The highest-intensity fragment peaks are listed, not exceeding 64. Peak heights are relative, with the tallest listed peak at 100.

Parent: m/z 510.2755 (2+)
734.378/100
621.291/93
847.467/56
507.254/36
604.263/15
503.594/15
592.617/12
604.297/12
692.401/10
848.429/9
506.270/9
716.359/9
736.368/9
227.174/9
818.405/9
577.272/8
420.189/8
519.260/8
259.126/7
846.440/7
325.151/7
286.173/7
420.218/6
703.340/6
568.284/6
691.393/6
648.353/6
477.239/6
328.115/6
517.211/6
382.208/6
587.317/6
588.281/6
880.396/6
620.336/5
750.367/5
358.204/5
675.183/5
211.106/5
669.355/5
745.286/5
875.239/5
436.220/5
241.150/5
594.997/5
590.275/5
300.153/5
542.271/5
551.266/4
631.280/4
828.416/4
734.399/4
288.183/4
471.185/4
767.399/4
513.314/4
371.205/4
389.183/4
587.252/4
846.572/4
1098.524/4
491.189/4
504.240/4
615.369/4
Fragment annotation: 420.218 y4, 507.254 y5 +S, 621.291 y6 +N, 734.378 y7 +L, 847.467 y8 +I, 286.173 b3 +TAI, 604.263 y6-NH3, 716.359 y7-H2O, 828.416 b9-NH3, 227.174 int. IL
Peptide matches:
* TAILNSTGSR (almost certain)
Modified residues: none
Formula: C41H74N14O16
Bond coverage: 5 of 9
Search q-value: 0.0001
Source protein: Dynamin-related protein dnm1 (dnm1, Q09748)
Protein positions: 424-433
Protein's organism: Schizosaccharomyces pombe
Neutral mass: 1018.536 Da

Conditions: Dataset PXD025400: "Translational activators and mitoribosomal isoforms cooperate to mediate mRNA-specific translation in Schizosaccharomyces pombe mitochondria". Sample origin: Schizosaccharomyces pombe 927. Sample details: material: mitochondria; extract: anti-cMyc immunoprecipitate. Digest: trypsin. The instrument used was timsTOF Pro.